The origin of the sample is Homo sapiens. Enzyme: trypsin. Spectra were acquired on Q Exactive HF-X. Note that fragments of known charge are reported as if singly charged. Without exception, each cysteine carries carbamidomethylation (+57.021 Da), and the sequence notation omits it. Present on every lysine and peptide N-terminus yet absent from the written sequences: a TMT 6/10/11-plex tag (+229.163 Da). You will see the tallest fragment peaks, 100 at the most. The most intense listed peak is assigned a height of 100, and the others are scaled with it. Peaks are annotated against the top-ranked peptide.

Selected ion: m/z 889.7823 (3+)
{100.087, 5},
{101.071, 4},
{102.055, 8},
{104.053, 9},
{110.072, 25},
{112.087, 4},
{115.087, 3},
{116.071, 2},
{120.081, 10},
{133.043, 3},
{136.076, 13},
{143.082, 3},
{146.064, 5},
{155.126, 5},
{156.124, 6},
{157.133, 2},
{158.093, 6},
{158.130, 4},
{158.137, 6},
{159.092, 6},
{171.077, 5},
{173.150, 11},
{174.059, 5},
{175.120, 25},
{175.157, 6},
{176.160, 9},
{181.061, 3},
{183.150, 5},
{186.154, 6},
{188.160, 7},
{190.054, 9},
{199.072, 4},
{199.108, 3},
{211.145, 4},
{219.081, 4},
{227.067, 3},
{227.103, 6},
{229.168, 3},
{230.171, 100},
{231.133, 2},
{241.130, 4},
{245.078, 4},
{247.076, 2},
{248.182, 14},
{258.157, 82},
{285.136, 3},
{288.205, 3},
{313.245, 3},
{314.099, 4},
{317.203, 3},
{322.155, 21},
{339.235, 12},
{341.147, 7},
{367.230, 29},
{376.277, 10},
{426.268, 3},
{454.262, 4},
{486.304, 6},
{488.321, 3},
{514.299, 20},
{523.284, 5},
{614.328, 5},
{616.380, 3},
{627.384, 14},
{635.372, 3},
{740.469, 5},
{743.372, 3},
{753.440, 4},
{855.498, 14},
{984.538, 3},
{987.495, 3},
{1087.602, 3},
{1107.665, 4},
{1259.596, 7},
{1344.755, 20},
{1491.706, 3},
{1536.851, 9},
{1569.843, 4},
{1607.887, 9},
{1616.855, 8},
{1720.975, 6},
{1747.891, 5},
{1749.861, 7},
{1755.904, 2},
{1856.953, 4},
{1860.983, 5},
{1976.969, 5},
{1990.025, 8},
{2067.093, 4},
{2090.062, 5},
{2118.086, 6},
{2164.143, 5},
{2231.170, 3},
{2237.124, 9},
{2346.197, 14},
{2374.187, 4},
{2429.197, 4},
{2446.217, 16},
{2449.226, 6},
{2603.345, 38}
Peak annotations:
175.120,y(1)
322.155,y(2)
367.230,b(1)
514.299,b(2)
627.384,b(3)
740.469,b(4)
855.498,b(5)
984.538,b(6)
1259.596,b(8)
1616.855,b(9)
1747.891,b(10)
1860.983,b(11)
1990.025,b(12)
2118.086,b(13)
2231.170,b(14)
2346.197,b(15)
158.093,y(1)-NH3
258.157,y(2)-CH4SO
614.328,y(5)-CH4SO
743.372,y(6)-CH4SO
987.495,y(8)-CH4SO
1344.755,y(9)-CH4SO
1976.969,y(14)-CH4SO
2090.062,y(15)-CH4SO
2237.124,y(16)-CH4SO
339.235,a(1)
486.304,a(2)
101.071,Q immonium
102.055,E immonium
104.053,M immonium
110.072,H immonium
112.087,R-NH3 immonium
120.081,F immonium
133.043,C(cam) immonium
230.171,tag ion
Top candidate: HFILDECDKMLEQLDM[Oxidation]R 99%
Molecular formula: C109[13C]8H189N27[15N]2O35S3; Calculated monoisotopic mass: 2666.3272 Da; Share of listed intensity explained: 58%; Bond coverage: 15 of 16; Taxon: Homo sapiens; Measured neutral mass: 2666.325 Da; Stretches of unproven order: C7-D8